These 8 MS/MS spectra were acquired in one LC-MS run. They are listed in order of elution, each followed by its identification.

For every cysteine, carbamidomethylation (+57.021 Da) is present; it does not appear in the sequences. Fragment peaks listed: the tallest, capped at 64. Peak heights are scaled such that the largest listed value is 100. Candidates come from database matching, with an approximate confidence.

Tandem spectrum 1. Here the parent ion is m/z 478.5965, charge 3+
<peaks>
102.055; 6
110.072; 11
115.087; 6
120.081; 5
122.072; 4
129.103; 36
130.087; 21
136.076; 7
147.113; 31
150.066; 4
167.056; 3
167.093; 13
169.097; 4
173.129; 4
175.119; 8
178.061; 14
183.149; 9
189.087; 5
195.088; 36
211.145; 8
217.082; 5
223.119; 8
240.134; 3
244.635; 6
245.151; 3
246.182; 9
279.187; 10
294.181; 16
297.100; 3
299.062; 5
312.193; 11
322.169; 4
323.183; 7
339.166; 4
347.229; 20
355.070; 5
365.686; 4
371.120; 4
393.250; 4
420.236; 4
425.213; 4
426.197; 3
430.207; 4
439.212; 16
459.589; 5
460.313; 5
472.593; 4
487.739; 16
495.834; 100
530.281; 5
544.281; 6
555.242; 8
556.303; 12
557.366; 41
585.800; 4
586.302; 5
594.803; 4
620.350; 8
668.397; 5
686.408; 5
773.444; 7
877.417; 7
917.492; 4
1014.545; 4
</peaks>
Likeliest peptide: GHKPPGSSEPITVK, 0.99
Explained intensity: 68% | Cleavages seen: 12 of 13 | Taxon: Homo sapiens | Neutral mass: 1432.768 Da
Labelled peaks: Imm-E at 102.06; Imm-H at 110.07; y1-H2O+ at 129.10; y1-NH3+ at 130.09; y1+ at 147.11; a2+ at 167.09; internal PI-CO at 183.15; internal SE-CO at 189.09; b2+ at 195.09; internal PI at 211.15; internal SE at 217.08; y2+ at 246.18; y5++ at 279.19; internal PIT-H2O at 294.18; internal PIT at 312.19; b7-H2O++ at 322.17; b3+ at 323.18; internal PPGS at 339.17; y3+ at 347.23; b8-H2O++ at 365.69; b4+ at 420.24; internal PPGSS at 426.20; b9-H2O++ at 430.21; b9++ at 439.21; y13+++ at 459.59; y4+ at 460.31; precursor-H2O+++ at 472.59; b10++ at 487.74; b11++ at 544.28; internal PPGSSE at 555.24; y11++ at 556.30; y5+ at 557.37; b12-H2O++ at 585.80; b12-H2O++ 13C at 586.30; b12++ at 594.80; y12++ at 620.35; y6-H2O+ at 668.40; y6+ at 686.41; y7+ at 773.44; b9+ at 877.42; y9+ at 917.49; y10+ at 1014.55

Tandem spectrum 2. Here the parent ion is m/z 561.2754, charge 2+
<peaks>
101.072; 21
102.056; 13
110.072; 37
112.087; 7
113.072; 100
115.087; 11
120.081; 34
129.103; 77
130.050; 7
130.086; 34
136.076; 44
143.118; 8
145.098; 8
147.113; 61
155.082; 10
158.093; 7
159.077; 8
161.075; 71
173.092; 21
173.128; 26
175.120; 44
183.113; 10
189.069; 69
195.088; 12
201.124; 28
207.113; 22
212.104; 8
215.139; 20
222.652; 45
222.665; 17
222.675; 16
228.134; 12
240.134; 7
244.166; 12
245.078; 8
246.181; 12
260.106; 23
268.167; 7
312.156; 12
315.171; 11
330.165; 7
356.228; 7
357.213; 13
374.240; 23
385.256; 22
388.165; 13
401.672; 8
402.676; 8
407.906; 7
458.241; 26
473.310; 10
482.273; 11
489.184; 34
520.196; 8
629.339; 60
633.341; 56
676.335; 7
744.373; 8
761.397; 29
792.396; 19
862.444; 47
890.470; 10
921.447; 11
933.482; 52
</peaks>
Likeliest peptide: GMATQCVQVK, 0.99
Explained intensity: 44% | Cleavages seen: 8 of 9 | Neutral mass: 1120.536 Da
Labelled peaks: Imm-Q at 101.07; y1-H2O+ at 129.10; y1-NH3+ at 130.09; y1+ at 147.11; a2+ at 161.08; b2+ at 189.07; y2+ at 246.18; b3+ at 260.11; y3-H2O+ at 356.23; y3-NH3+ at 357.21; y3+ at 374.24; internal QCV at 388.17; y8-H2O++ at 458.24; y4+ at 473.31; y5+ at 633.34; y6-NH3+ at 744.37; y6+ at 761.40; y7+ at 862.44; y8+ at 933.48

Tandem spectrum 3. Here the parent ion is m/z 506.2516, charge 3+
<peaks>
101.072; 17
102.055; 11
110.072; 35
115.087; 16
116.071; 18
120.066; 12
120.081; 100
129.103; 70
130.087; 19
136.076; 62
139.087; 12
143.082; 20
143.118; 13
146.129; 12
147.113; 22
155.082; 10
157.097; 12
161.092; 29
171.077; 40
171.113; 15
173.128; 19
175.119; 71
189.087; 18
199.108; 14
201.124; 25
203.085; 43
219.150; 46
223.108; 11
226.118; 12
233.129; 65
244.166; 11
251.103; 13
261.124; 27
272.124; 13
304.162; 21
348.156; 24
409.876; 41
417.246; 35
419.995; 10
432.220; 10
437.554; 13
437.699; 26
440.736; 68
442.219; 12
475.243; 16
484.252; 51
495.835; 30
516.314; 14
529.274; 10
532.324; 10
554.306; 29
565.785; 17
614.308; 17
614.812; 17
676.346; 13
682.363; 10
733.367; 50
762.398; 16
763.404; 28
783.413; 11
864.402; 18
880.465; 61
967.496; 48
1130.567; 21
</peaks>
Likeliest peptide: TSTPYSPTQHLER, 0.99
Explained intensity: 56% | Cleavages seen: 11 of 12 | Taxon: Homo sapiens | Neutral mass: 1515.733 Da
Labelled peaks: Imm-Q at 101.07; Imm-E at 102.06; Imm-H at 110.07; Imm-Y at 136.08; a2+ at 161.09; b2-H2O+ at 171.08; internal TP-CO at 171.11; y1+ at 175.12; b2+ at 189.09; internal TP at 199.11; internal YS-CO at 223.11; internal PY-CO at 233.13; internal YS at 251.10; internal PY at 261.12; b3-H2O+ at 272.12; y2+ at 304.16; internal PYS at 348.16; y10+++ at 409.88; y3+ at 417.25; y7-NH3++ at 432.22; y7++ at 440.74; y8-H2O++ at 475.24; y8++ at 484.25; y4+ at 554.31; y9++ at 565.79; y10++ at 614.31; y10++ 13C at 614.81; y5+ at 682.36; y6+ at 783.41; y7+ at 880.47; y8+ at 967.50; y9+ at 1130.57

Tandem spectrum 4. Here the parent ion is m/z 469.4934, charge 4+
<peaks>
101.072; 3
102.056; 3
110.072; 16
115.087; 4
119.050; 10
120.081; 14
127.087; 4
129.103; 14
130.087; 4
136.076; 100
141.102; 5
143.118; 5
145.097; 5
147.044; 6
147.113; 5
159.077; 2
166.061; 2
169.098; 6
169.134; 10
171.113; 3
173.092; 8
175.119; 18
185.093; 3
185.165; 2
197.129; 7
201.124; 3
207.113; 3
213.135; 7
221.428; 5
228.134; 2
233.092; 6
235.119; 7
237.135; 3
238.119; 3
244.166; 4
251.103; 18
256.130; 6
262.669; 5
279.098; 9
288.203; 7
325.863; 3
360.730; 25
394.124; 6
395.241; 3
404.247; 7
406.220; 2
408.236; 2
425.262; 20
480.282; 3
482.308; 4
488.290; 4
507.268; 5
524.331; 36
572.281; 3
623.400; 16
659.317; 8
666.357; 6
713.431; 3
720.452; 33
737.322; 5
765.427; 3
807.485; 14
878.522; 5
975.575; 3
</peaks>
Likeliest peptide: [Carbamyl]-YDDPHKTPASPVVHIR, 0.95
Explained intensity: 67% | Cleavages seen: 10 of 15 | Taxon: Homo sapiens | Neutral mass: 1873.944 Da
Labelled peaks: Imm-H at 110.07; Imm-Y at 136.08; internal PA-CO at 141.10; internal AS at 159.08; internal PA at 169.10; internal PV-CO at 169.13; y1+ at 175.12; internal SP at 185.09; internal PV at 197.13; y3++ at 213.14; internal PH at 235.12; internal VH at 237.14; internal PAS-H2O at 238.12; internal PAS at 256.13; y4++ at 262.67; y2+ at 288.20; y9+++ at 325.86; y6++ at 360.73; y7-H2O++ at 395.24; y7++ at 404.25; y3-NH3+ at 408.24; y3+ at 425.26; y13+++ at 480.28; y9++ at 488.29; y4+ at 524.33; y5+ at 623.40; y6+ at 720.45; y7+ at 807.49; y8+ at 878.52; y9+ at 975.58

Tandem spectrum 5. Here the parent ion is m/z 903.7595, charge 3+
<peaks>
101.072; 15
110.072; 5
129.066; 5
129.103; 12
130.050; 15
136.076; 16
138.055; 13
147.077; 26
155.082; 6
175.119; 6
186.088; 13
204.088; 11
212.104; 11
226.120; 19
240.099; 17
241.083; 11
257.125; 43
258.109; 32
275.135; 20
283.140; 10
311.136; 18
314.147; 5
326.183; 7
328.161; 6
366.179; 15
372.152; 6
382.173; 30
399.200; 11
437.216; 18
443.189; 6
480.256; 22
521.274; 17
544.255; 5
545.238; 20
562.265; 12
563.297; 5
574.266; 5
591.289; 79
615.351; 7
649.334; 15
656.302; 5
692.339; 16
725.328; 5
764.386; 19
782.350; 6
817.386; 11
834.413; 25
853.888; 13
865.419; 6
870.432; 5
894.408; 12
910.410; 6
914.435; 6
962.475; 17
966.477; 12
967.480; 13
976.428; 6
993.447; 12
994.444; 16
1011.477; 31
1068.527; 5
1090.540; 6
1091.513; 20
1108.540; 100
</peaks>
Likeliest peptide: QQAAYYGQTPGPGGPQPPPTQQGQQQ, 0.99
Explained intensity: 61% | Cleavages seen: 12 of 25 | Taxon: Homo sapiens | Neutral mass: 2708.257 Da
Labelled peaks: a1+ at 101.07; y1-H2O+ at 129.07; y1-NH3+ at 130.05; Imm-Y at 136.08; y1+ at 147.08; internal PG at 155.08; internal GQ at 186.09; internal GPG at 212.10; internal PQ at 226.12; b2-NH3+ at 240.10; b2+ at 257.13; y2-NH3+ at 258.11; y2+ at 275.14; internal GPQ at 283.14; b3-NH3+ at 311.14; internal QQG at 314.15; b3+ at 328.16; internal PGPGG at 366.18; b4-NH3+ at 382.17; b4+ at 399.20; internal PGGPQ at 437.22; y4-NH3+ at 443.19; internal PPPTQ at 521.27; b5-H2O+ at 544.26; b5-NH3+ at 545.24; b5+ at 562.27; internal PPPTQQ at 649.33; b6+ at 725.33; b7+ at 782.35; y7+ at 817.39; b8+ at 910.41; y8+ at 914.44; b9-H2O+ at 993.45; y10-H2O+ at 1090.54; y10-NH3+ at 1091.51; y10+ at 1108.54

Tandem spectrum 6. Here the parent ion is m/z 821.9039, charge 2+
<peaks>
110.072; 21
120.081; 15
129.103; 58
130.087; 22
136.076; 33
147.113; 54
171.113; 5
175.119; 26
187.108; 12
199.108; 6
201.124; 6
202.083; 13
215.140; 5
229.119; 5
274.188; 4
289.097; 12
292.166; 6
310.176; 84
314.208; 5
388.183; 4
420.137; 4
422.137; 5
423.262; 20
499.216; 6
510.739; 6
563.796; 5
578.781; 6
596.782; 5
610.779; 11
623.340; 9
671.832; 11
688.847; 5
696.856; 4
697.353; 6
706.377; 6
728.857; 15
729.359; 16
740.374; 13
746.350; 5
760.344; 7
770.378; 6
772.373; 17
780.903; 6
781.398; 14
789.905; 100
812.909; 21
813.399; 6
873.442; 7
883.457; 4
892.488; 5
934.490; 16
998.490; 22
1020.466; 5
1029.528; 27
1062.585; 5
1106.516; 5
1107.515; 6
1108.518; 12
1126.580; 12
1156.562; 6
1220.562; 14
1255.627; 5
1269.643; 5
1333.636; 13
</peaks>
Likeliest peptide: VSNSEKDIM[Oxidation]AEIYK, 0.99
Explained intensity: 77% | Cleavages seen: 12 of 13 | Taxon: Homo sapiens | Neutral mass: 1641.793 Da
Labelled peaks: y1-H2O+ at 129.10; y1-NH3+ at 130.09; Imm-Y at 136.08; y1+ at 147.11; b2+ at 187.11; internal DI-CO at 201.12; internal SN at 202.08; internal DI at 229.12; y2-H2O+ at 292.17; y2+ at 310.18; b4+ at 388.18; y3+ at 423.26; b5-H2O+ at 499.22; b9++ at 510.74; y9++ at 563.80; b11++ at 610.78; y5+ at 623.34; y11++ at 671.83; y12-CH4SO++ at 696.86; y12-CH4SO++ 13C at 697.35; y6-CH4SO+ at 706.38; y12++ at 728.86; y12++ 13C at 729.36; y13-CH4SO++ at 740.37; b7+ at 760.34; y6+ at 770.38; y13++ at 772.37; precursor-CH4SO++ at 789.91; precursor-H2O++ at 812.91; precursor-NH3++ at 813.40; b8+ at 873.44; y7+ at 883.46; y8-CH4SO+ at 934.49; y8+ at 998.49; b9+ at 1020.47; y9-CH4SO+ at 1062.59; y9+ at 1126.58; b11+ at 1220.56; y10+ at 1255.63; b12-CH4SO+ at 1269.64; b12+ at 1333.64

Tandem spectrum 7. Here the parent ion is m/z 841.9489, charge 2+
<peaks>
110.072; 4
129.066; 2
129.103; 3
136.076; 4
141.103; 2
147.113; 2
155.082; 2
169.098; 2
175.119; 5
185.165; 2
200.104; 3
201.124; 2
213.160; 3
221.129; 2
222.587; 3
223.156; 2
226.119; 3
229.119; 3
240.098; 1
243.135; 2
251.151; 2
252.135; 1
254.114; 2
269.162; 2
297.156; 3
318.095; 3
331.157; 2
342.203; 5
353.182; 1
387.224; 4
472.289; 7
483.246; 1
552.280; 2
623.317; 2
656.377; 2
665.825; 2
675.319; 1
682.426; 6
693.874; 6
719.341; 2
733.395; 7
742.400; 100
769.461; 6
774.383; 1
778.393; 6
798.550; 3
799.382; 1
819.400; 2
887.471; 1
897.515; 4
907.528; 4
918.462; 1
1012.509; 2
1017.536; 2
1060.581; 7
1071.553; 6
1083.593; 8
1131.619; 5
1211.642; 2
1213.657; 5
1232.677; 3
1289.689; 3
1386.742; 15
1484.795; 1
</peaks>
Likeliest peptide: AGAPPGTAYQSPLPLSR, 0.99
Explained intensity: 68% | Cleavages seen: 12 of 16 | Taxon: Homo sapiens | Neutral mass: 1681.883 Da
Labelled peaks: b2+ at 129.07; Imm-Y at 136.08; internal AP-CO at 141.10; internal PG at 155.08; internal AP at 169.10; y1+ at 175.12; b3+ at 200.10; internal LS at 201.12; internal GAP at 226.12; internal PPG at 252.14; a4+ at 269.16; b4+ at 297.16; internal PPGT at 353.18; y4+ at 472.29; b7+ at 552.28; b8+ at 623.32; y6+ at 682.43; y13++ at 693.87; y14-H2O++ at 733.40; y14++ at 742.40; y7+ at 769.46; y8+ at 897.52; y9+ at 1060.58; y10+ at 1131.62; y11+ at 1232.68; y12+ at 1289.69; y13+ at 1386.74

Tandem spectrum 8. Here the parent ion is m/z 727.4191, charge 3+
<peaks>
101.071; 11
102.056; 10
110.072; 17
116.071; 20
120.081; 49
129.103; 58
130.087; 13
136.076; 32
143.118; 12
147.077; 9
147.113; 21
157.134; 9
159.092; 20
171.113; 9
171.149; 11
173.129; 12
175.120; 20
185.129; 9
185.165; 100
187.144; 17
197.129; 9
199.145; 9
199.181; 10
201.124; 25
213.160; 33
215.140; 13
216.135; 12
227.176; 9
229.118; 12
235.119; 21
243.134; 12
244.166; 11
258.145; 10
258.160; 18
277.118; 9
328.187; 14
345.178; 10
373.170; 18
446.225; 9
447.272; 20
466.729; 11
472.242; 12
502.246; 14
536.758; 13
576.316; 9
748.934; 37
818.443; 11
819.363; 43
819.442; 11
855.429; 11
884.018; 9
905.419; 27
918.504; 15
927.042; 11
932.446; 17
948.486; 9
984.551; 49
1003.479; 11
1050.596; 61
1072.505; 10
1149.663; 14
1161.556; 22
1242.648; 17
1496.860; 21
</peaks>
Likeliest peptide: VIDSGIVPHLVPLLSHQEVK, 0.90
Explained intensity: 45% | Cleavages seen: 8 of 19 | Taxon: Homo sapiens | Neutral mass: 2179.235 Da
Labelled peaks: Imm-Q at 101.07; Imm-E at 102.06; Imm-H at 110.07; y1-H2O+ at 129.10; y1-NH3+ at 130.09; y1+ at 147.11; a2+ at 185.17; b2+ at 213.16; internal SGI at 258.15; b3+ at 328.19; internal IDSG at 373.17; internal IVPH at 447.27; b5+ at 472.24; y13++ at 748.93; b9+ at 918.50; y17++ at 927.04; y18++ at 984.55; y9+ at 1050.60; y10+ at 1149.66; y13+ at 1496.86
Probable second peptide in the scan: DRPSFSEIASALGDSTVDSKP/3 at m/z 727.02, with y1+ at 116.07; y2+ at 244.17; y4+ at 446.23; b7+ at 819.36; y9+ at 905.42; b8+ at 932.45; b11+ at 1161.56

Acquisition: Material from Homo sapiens was analysed. Recorded for this sample: material: bladder tissue; method: LC-MS/MS, Q Exactive HF. These are HCD spectra.